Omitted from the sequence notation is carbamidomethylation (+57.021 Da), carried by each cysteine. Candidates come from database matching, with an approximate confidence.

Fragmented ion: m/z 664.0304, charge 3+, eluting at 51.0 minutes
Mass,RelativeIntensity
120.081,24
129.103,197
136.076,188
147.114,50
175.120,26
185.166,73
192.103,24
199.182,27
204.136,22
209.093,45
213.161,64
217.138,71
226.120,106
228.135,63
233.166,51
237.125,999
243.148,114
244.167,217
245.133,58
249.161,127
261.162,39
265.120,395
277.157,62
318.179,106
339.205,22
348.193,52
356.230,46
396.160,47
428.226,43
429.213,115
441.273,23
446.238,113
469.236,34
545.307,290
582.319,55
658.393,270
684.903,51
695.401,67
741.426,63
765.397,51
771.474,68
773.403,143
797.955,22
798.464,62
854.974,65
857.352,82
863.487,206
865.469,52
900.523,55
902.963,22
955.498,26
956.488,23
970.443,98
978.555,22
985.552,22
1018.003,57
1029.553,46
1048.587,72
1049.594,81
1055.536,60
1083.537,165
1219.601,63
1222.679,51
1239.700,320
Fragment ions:
y1 +K: 147.114
y2 +G: 204.136
y3 +N: 318.179
y4 +Q: 446.238
y5 +V: 545.307
y6 +I: 658.393
y7 +I: 771.474
y8 +E: 900.523
y9 +E: 1029.553
y11 +PI: 1239.700
y13(2+) +NK: 741.426
y14(2+) +L: 797.955
y15(2+) +M: 863.487
b2 +TY: 265.120
b3 +M: 396.160
b10: 1219.601
y1-H2O: 129.103
y4-H2O: 428.226
y4-NH3: 429.213
y11-NH3: 1222.679
y15-NH3(2+): 854.974
a2: 237.125
int(IV-CO): 185.166
int(IV): 213.161
int(ML-CO): 217.138
int(LN): 228.135
int(NK): 243.148
int(ML): 245.133
int(LNK): 356.230
int(PIEE): 469.236
int(PIEEI): 582.319
int(PIEEII): 695.401
Y immonium: 136.076
Peptide matches:
#1 TYMLNKPIEEIIVQNGK [99%]
Mods: none
Calculated monoisotopic mass: 1989.0605 Da
Mass error: +4.5 ppm
Intensity explained: 70%
Bonds covered: 13 of 16
From protein: Rab GDP dissociation inhibitor beta (GDI2, P50395)
Position in protein: 248-264
Species: Homo sapiens

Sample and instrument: Species: Homo sapiens. The peptide ions were fragmented by HCD.